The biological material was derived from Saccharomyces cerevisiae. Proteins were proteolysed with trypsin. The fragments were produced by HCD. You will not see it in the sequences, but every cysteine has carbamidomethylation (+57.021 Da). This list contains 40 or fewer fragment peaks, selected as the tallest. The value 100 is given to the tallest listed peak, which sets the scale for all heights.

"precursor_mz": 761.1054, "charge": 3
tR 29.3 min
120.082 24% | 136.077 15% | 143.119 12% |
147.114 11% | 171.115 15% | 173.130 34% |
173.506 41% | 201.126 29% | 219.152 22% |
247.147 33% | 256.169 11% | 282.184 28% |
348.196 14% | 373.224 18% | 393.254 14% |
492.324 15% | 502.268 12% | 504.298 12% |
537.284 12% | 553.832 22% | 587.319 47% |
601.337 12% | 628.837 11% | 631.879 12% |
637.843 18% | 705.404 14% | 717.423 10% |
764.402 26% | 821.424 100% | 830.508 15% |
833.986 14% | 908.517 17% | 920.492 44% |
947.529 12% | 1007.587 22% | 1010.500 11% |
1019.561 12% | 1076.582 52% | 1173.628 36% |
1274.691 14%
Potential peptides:
* VTVVDTPPVVVVGVVGYVETPR - 99%
Modified residues: none
Source protein: Large ribosomal subunit protein uL3 (RPL3, P14126)
Organism: Saccharomyces cerevisiae
Measured neutral mass: 2280.294 Da
Interpreted peaks: 136.077: imm Y; 173.130: a2; 201.126: b2; 256.169: int(VVG); 282.184: b3-H2O; 373.224: y3; 393.254: int(PPVV); 492.324: int(PPVVV); 502.268: y4; 601.337: y5; 764.402: y6; 821.424: y7; 833.986: y16^2; 908.517: b9; 920.492: y8; 1007.587: b10; 1019.561: y9; 1076.582: y10